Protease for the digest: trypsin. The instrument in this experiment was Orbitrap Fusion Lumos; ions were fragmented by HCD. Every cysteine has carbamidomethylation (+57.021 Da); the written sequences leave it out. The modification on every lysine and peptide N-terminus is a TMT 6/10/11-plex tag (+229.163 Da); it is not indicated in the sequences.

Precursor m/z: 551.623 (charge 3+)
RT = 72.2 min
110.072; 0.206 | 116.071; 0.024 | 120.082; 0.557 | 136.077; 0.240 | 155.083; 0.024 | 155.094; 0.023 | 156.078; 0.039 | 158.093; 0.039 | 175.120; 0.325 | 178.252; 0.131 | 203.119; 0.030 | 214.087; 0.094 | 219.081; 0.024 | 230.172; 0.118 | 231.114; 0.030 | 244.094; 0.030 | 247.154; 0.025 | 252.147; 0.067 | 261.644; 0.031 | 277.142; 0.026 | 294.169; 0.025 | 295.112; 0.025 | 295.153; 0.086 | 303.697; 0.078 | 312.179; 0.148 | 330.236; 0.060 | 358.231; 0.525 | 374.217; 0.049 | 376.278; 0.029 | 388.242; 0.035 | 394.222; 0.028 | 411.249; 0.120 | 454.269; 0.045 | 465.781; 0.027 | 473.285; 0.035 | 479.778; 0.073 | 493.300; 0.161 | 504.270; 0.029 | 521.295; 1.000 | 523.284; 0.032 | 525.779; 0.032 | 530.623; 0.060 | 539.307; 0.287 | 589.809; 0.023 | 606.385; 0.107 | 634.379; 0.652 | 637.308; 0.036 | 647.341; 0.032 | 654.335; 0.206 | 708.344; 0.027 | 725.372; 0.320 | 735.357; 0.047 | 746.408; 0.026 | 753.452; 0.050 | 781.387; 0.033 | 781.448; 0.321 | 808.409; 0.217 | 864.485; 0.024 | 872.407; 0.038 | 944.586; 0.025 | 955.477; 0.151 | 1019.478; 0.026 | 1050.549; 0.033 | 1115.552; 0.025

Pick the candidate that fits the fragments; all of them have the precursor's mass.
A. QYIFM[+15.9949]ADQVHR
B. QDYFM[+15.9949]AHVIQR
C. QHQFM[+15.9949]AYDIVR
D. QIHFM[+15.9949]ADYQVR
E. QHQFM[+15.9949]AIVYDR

A, peptide QYIFM[+15.9949]ADQVHR.

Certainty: confident, 99%
Ion assignments: 110.072: imm H, 120.082: imm F, 136.077: imm Y, 158.093: y1-NH3, 175.120: y1, 219.081: internal M[+15.9949]A, 230.172: intact tag, 244.094: internal DQ, 261.644: y4-NH3²⁺, 294.169: y2-H2O, 295.112: internal FM[+15.9949], 295.153: y2-NH3, 312.179: y2, 330.236: a1, 358.231: b1, 394.222: y3-NH3, 411.249: y3, 493.300: a2, 504.270: b2-NH3, 521.295: b2, 539.307: y4, 606.385: a3, 634.379: b3, 637.308: y5-NH3, 654.335: y5, 708.344: y6-NH3, 725.372: y6, 753.452: a4, 781.448: b4, 808.409: y7-CH4SO, 864.485: b5-CH4SO, 872.407: y7, 955.477: y8-CH4SO, 1019.478: y8, 1050.549: b7-CH4SO